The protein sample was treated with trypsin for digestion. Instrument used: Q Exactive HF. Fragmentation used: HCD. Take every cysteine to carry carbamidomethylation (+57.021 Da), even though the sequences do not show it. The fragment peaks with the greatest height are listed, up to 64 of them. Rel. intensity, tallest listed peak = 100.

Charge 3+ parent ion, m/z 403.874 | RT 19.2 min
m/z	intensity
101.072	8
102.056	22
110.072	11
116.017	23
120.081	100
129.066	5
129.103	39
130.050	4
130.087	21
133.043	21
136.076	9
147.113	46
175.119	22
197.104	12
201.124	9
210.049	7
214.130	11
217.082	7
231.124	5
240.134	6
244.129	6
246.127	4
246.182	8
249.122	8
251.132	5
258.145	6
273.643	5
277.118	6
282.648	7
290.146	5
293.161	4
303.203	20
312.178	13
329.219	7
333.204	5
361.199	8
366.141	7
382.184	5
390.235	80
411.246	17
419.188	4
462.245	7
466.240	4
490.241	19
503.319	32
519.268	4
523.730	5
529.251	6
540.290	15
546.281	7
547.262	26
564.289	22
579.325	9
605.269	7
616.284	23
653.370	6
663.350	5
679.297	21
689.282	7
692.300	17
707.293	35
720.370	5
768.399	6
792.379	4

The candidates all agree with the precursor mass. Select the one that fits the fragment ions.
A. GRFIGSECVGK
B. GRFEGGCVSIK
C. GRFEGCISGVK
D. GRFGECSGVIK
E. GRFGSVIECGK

Best fit: C
Matched b and y ion counts: 5 for A, 7 for B, 12 for C, 8 for D and 4 for E.

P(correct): 99%
Ions assigned:
mz,ion
147.113,y1
246.182,y2
303.203,y3
390.235,y4
503.319,y5
663.350,y6
720.370,y7
214.130,b2
361.199,b3
490.241,b4
547.262,b5
707.293,b6
129.103,y1-H2O
130.087,y1-NH3
197.104,b2-NH3
529.251,b5-H2O
689.282,b6-H2O
333.204,a3
462.245,a4
519.268,a5
679.297,a6
201.124,int(IS)
240.134,int(ISG-H2O)
244.129,int(SGV)
249.122,int(FE-CO)
258.145,int(ISG)
277.118,int(FE)
102.056,imm E
120.081,imm F
133.043,imm C(cam)
Probable second peptide in the scan: KHEAFETDLEVHR [z=4] - y1 175.119, y2 312.178, y3 411.246, b4 466.240, y4 540.290, y5 653.370, y6 768.399